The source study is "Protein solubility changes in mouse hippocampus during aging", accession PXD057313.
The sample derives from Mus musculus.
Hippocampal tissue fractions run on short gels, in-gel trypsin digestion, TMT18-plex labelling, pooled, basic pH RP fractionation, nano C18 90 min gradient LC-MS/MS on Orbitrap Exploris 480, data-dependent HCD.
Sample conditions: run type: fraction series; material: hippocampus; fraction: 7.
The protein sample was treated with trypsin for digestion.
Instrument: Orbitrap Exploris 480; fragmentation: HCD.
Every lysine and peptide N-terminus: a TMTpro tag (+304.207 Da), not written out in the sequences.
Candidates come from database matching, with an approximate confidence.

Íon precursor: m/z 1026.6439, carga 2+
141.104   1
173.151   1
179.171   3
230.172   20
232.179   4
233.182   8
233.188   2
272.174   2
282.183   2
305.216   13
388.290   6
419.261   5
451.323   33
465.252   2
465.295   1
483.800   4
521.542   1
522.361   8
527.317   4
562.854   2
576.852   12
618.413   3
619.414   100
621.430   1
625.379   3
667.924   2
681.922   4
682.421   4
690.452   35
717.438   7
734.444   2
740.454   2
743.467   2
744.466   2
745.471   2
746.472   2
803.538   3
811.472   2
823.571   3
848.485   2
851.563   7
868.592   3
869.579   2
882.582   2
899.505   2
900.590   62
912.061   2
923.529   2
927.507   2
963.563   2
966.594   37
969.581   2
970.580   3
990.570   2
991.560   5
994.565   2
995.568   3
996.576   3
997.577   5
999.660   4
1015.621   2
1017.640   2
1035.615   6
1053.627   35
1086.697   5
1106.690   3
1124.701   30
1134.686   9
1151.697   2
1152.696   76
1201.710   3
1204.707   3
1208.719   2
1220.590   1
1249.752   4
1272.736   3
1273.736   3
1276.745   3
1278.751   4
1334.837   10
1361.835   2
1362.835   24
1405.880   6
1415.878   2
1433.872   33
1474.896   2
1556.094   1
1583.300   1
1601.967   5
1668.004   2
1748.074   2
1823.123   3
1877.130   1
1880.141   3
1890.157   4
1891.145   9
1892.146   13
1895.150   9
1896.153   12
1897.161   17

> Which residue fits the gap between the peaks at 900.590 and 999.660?
Gap of 99.070 observed, consistent with residue mass 99.068 for valine (V).

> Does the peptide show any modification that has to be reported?
The answer is no.

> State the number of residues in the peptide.
It has 11 residues.

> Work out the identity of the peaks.
451.323 (y1 +K) | 522.361 (y2 +A) | 619.414 (y3 +P) | 690.452 (y4 +A) | 803.538 (y5 +L) | 900.590 (y6 +P) | 999.660 (y7 +V) | 1086.697 (y8 +S) | 1201.710 (y9 +D) | 419.261 (b1 +N) | 851.563 (b2 +K) | 966.594 (b3 +D) | 1053.627 (b4 +S) | 1152.696 (b5 +V) | 576.852 (b5(2+)) | 1249.752 (b6 +P) | 625.379 (b6(2+)) | 1362.835 (b7 +L) | 681.922 (b7(2+)) | 1433.872 (b8 +A) | 717.438 (b8(2+)) | 1601.967 (b10 +PA) | 1035.615 (b4-18) | 1134.686 (b5-18) | 823.571 (a2) | 1124.701 (a5) | 1334.837 (a7) | 1405.880 (a8) | 1017.640 (precursor-18(2+)) | 282.183 (internal PLA) | 734.444 (internal KDSV) | 305.216 (intact tag) | 682.421 (b7(2+) isotope)

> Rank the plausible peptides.
NKDSVPLAPAK (0.99)

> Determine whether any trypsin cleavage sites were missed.
1 missed, following K2.

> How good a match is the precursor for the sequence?
m/z (calc) = 1026.6353; error = +8.4 ppm.

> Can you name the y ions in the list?
y1, y2, y3, y4, y5, y6, y7, y8 and y9.

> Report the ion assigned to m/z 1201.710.
The m/z 1201.710 peak is y9, meaning the last 9 residues (DSVPLAPAK), charge 1+.